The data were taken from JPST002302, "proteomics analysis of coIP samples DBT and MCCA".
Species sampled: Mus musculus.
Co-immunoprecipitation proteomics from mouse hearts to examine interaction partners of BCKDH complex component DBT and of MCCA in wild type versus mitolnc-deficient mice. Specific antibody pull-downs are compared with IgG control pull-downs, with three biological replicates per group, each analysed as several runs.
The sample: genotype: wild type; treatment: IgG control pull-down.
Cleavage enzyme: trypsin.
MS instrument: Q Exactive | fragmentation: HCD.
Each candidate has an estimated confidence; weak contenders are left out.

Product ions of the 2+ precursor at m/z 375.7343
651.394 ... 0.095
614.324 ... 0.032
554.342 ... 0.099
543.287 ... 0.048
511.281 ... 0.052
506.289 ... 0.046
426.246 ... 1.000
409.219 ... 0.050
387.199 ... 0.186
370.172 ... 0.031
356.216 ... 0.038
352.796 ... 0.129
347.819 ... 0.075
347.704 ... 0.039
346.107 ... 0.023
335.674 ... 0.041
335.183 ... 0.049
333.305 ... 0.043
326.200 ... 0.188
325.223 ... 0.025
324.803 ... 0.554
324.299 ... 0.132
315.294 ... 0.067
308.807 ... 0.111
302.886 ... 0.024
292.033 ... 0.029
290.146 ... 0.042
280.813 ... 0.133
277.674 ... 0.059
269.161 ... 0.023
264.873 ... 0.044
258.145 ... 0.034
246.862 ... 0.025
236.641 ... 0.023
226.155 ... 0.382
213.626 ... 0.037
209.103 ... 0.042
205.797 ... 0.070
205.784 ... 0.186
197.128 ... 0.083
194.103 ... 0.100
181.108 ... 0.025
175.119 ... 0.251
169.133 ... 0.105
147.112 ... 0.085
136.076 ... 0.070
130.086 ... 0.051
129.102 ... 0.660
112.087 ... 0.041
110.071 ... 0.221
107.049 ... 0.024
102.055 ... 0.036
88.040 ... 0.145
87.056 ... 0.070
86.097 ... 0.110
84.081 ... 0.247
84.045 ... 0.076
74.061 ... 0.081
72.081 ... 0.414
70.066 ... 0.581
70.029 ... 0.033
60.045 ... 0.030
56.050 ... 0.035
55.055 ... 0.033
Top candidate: VPKPGPR
Certainty: good
Close rivals: none
PTMs: none | Elemental formula: C34H59N11O8 | Precursor mass error: -1.0 ppm | Matched intensity: 42% | Backbone bonds with an ion: 4 of 6 | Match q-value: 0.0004 | Source protein: NADH dehydrogenase [ubiquinone] flavoprotein 2, mitochondrial (Ndufv2, Q9D6J6) | Residues: 212-218 | Organism: Mus musculus | Measured neutral mass: 749.454 Da | Residues whose order the peaks leave open: P4-P6
Ion assignments:
651.394 ... 0.095 "y6"
614.324 ... 0.032 "?"
554.342 ... 0.099 "y5"
543.287 ... 0.048 "?"
511.281 ... 0.052 "?"
506.289 ... 0.046 "?"
426.246 ... 1.000 "y4"
409.219 ... 0.050 "y4-NH3"
387.199 ... 0.186 "?"
370.172 ... 0.031 "?"
356.216 ... 0.038 "?"
352.796 ... 0.129 "?"
347.819 ... 0.075 "?"
347.704 ... 0.039 "?"
346.107 ... 0.023 "?"
335.674 ... 0.041 "?"
335.183 ... 0.049 "?"
333.305 ... 0.043 "?"
326.200 ... 0.188 "y6^2"
325.223 ... 0.025 "b3"
324.803 ... 0.554 "?"
324.299 ... 0.132 "?"
315.294 ... 0.067 "?"
308.807 ... 0.111 "?"
302.886 ... 0.024 "?"
292.033 ... 0.029 "?"
290.146 ... 0.042 "?"
280.813 ... 0.133 "?"
277.674 ... 0.059 "y5^2"
269.161 ... 0.023 "y5-NH3^2"
264.873 ... 0.044 "?"
258.145 ... 0.034 "?"
246.862 ... 0.025 "?"
236.641 ... 0.023 "?"
226.155 ... 0.382 "?"
213.626 ... 0.037 "y4^2"
209.103 ... 0.042 "?"
205.797 ... 0.070 "?"
205.784 ... 0.186 "?"
197.128 ... 0.083 "b2"
194.103 ... 0.100 "?"
181.108 ... 0.025 "?"
175.119 ... 0.251 "y1"
169.133 ... 0.105 "a2"
147.112 ... 0.085 "?"
136.076 ... 0.070 "?"
130.086 ... 0.051 "?"
129.102 ... 0.660 "?"
112.087 ... 0.041 "R-NH3 immonium"
110.071 ... 0.221 "?"
107.049 ... 0.024 "?"
102.055 ... 0.036 "?"
88.040 ... 0.145 "?"
87.056 ... 0.070 "?"
86.097 ... 0.110 "?"
84.081 ... 0.247 "K-NH3 immonium"
84.045 ... 0.076 "?"
74.061 ... 0.081 "?"
72.081 ... 0.414 "V immonium"
70.066 ... 0.581 "P immonium"
70.029 ... 0.033 "?"
60.045 ... 0.030 "?"
56.050 ... 0.035 "?"
55.055 ... 0.033 "?"